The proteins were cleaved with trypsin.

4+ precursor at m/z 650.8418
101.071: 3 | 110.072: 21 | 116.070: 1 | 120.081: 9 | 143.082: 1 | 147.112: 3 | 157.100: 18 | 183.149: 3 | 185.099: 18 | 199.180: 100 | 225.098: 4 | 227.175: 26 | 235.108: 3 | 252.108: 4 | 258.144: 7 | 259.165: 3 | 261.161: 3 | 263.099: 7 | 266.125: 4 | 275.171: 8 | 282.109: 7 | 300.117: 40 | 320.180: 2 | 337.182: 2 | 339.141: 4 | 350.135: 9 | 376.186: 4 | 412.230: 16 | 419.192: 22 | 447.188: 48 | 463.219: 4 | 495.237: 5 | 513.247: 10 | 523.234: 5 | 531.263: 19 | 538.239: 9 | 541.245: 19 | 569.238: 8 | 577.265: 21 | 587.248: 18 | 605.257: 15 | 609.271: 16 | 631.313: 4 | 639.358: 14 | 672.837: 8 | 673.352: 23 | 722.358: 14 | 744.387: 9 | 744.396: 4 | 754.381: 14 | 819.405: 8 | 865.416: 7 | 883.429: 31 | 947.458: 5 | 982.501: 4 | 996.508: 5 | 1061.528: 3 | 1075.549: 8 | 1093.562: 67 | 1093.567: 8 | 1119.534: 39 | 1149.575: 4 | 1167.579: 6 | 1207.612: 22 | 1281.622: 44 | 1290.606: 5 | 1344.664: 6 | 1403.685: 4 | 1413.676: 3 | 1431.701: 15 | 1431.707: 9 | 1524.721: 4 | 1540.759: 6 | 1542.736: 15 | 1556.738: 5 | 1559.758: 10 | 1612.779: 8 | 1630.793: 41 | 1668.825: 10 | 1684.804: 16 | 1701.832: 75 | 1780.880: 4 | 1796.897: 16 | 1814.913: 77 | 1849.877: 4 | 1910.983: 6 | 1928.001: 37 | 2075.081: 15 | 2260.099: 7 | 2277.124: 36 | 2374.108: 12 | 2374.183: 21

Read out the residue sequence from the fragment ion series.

In neutral form, the 4+ precursor at m/z 650.8418 has a mass of 2599.338 Da.

Reading the y ions from the C-terminus, with water plus a proton (19.018) as the start:
y1 147.112: +128.094 = K
y2 275.171: +128.059 = Q
y3 412.230: +137.059 = H
y5 639.358: +227.128 = possibly A + R, or L/I + N, or Q + V
y6 754.381: +115.023 = D
y7 883.429: +129.048 = E
y8 996.508: +113.079 = L/I
y9 1093.562: +97.054 = P
y10 1207.612: +114.050 = N
y11 1344.664: +137.052 = H
y12 1431.701: +87.037 = S
y13 1559.758: +128.057 = Q
y14 1630.793: +71.035 = A
y15 1701.832: +71.039 = A
y16 1814.913: +113.081 = L/I
y17 1928.001: +113.088 = L/I
y18 2075.081: +147.080 = F
y20 2277.124: +202.043 = possibly D + S
y21 2374.183: +97.059 = P
MH+ minus the last y ion: 226.16 = a gap consistent with L/I + L/I

Stepping through the b ions from the N-terminus, beginning from a proton (1.007):
b2 227.175: +226.168 = a gap consistent with L/I + L/I
b 673.352: +446.177 = a gap, left open

Result: {226.168}P{202.043}FLLAAQSHNPLED{227.128}HQK, incomplete where a mass is shown. I and L are not distinguished.

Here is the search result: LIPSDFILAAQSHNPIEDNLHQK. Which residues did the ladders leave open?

226.168 Da is LI, whose residues add up to 226.168.
202.043 Da is SD, whose residues add up to 202.059.
227.128 Da is NL, whose residues add up to 227.127.
Calculated mass 2599.339 Da; observed 2599.338 Da.

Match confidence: 0.99
Peak identities: 101.071 (Q immonium), 110.072 (H immonium), 120.081 (F immonium), 143.082 (internal AA), 147.112 (y1), 199.180 (a2), 225.098 (internal SH), 227.175 (b2), 252.108 (internal HN), 258.144 (y2-NH3), 261.161 (internal FI), 266.125 (internal HQ), 275.171 (y2), 282.109 (internal PSD-H2O), 300.117 (internal PSD), 320.180 (y5(2+)), 339.141 (internal SHN), 350.135 (internal SDF), 376.186 (internal DFI), 412.230 (y3), 447.188 (internal PSDF), 463.219 (internal SDFI), 639.358 (y5), 672.837 (y11(2+)), 673.352 (b6), 754.381 (y6), 865.416 (y7-H2O), 883.429 (y7), 996.508 (y8), 1075.549 (y9-H2O), 1093.562 (y9), 1207.612 (y10), 1344.664 (y11), 1413.676 (y12-H2O), 1431.701 (y12), 1542.736 (y13-NH3), 1559.758 (y13), 1612.779 (y14-H2O), 1630.793 (y14), 1684.804 (y15-NH3), 1701.832 (y15), 1796.897 (y16-H2O), 1814.913 (y16), 1910.983 (y17-NH3), 1928.001 (y17), 2075.081 (y18), 2260.099 (y20-NH3), 2277.124 (y20), 2374.183 (y21)